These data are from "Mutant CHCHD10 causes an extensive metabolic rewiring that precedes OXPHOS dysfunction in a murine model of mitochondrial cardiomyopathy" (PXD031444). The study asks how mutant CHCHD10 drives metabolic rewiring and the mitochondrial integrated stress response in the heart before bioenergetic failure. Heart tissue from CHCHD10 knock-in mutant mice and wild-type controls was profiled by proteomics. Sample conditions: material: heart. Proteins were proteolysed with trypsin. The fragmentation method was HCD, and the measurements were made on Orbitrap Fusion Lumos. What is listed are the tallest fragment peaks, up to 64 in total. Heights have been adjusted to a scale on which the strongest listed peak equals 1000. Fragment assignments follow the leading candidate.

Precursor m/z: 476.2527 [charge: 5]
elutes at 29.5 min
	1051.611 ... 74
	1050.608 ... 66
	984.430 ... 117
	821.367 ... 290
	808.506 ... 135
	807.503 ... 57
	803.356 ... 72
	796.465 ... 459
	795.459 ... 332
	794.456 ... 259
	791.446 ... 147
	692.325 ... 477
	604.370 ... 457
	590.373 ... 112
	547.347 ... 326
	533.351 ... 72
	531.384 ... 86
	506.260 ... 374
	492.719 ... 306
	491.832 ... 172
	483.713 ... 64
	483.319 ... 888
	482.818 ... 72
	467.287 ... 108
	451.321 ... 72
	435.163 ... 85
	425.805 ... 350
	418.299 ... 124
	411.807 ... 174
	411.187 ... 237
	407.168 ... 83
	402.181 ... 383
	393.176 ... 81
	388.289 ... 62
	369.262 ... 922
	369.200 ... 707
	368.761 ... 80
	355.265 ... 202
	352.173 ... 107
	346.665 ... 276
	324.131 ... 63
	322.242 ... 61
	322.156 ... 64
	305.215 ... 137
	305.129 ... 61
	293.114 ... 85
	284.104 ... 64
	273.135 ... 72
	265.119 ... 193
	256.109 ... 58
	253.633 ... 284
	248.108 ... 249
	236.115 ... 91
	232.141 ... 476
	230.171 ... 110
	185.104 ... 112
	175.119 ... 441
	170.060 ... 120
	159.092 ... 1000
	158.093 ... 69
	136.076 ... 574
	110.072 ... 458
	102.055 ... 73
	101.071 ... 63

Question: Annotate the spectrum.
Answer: 175.119 (y1); 232.141 (y2); 369.200 (y3); 185.104 (y3++); 506.260 (y4); 253.633 (y4++); 692.325 (y6); 346.665 (y6++); 821.367 (y7); 411.187 (y7++); 984.430 (y8); 492.719 (y8++); 369.262 (b1++); 425.805 (b2++); 483.319 (b3++); 547.347 (b4++); 604.370 (b5++); 158.093 (y1-NH3); 352.173 (y3-NH3); 803.356 (y7-H2O); 402.181 (y7-H2O++); 483.713 (y8-H2O++); 265.119 (int. YE-CO); 293.114 (int. YE); 324.131 (int. GEH); 101.071 (Imm-Q); 102.055 (Imm-E); 110.072 (Imm-H); 136.076 (Imm-Y); 159.092 (Imm-W); 305.215 (intact tag)

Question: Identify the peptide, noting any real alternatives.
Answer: [TMTpro]-K[TMTpro]IDQNWYEGEHHGR
Estimated probability: 99%

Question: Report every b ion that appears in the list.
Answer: b1, b2, b3, b4 and b5.

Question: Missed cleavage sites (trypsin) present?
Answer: The number of missed sites is 1: after K1.